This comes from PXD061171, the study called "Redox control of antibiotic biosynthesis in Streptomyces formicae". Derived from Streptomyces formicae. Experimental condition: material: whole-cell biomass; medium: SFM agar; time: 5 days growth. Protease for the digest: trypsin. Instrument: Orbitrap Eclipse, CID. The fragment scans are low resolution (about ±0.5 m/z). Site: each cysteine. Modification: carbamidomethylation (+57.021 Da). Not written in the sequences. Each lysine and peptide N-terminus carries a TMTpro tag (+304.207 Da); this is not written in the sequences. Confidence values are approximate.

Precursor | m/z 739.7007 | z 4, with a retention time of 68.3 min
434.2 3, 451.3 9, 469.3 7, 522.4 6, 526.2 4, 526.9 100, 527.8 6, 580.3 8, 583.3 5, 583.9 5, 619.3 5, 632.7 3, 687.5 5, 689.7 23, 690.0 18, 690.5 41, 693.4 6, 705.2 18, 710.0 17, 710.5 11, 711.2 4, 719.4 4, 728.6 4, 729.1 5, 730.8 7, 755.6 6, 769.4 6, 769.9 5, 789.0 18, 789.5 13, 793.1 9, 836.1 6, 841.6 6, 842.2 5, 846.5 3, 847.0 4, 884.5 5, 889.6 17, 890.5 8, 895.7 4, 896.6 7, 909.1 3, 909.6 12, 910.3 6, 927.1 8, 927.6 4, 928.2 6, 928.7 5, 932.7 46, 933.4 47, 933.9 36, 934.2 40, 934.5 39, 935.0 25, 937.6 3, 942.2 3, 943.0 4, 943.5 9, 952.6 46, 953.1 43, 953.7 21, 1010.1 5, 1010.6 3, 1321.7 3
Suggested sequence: EAKDLVDGTPKPVLEK (prob. 99%)
Modified residues: only the fixed ones
Chemical formula: C109[13C]28H231N23[15N]8O38
Calculated mass: 2954.7798 Da
Mass error: -2.1 ppm
Backbone bonds with an ion: 10 of 15
Protein's organism: Streptomyces formicae
Neutral mass: 2954.774 Da
Assignments:
434.2 3 b1, 451.3 9 y1, 469.3 7 b3²⁺, 522.4 6 ?, 526.2 4 ?, 526.9 100 b4²⁺, 527.8 6 ?, 580.3 8 y2, 583.3 5 ?, 583.9 5 ?, 619.3 5 ?, 632.7 3 ?, 687.5 5 ?, 689.7 23 ?, 690.0 18 b11³⁺, 690.5 41 b7²⁺, 693.4 6 y3, 705.2 18 ?, 710.0 17 y7²⁺ or b8-H2O²⁺, 710.5 11 ?, 711.2 4 ?, 719.4 4 ?, 728.6 4 ?, 729.1 5 ?, 730.8 7 ?, 755.6 6 ?, 769.4 6 b9²⁺, 769.9 5 ?, 789.0 18 y9²⁺, 789.5 13 ?, 793.1 9 b14³⁺, 836.1 6 ?, 841.6 6 ?, 842.2 5 ?, 846.5 3 y10²⁺, 847.0 4 ?, 884.5 5 ?, 889.6 17 y5, 890.5 8 y5 iso1, 895.7 4 ?, 896.6 7 ?, 909.1 3 ?, 909.6 12 a3, 910.3 6 ?, 927.1 8 ?, 927.6 4 ?, 928.2 6 ?, 928.7 5 ?, 932.7 46 ?, 933.4 47 ?, 933.9 36 ?, 934.2 40 ?, 934.5 39 ?, 935.0 25 ?, 937.6 3 b3, 942.2 3 ?, 943.0 4 ?, 943.5 9 y12-H2O²⁺, 952.6 46 y12²⁺, 953.1 43 ?, 953.7 21 ?, 1010.1 5 y13²⁺, 1010.6 3 ?, 1321.7 3 ?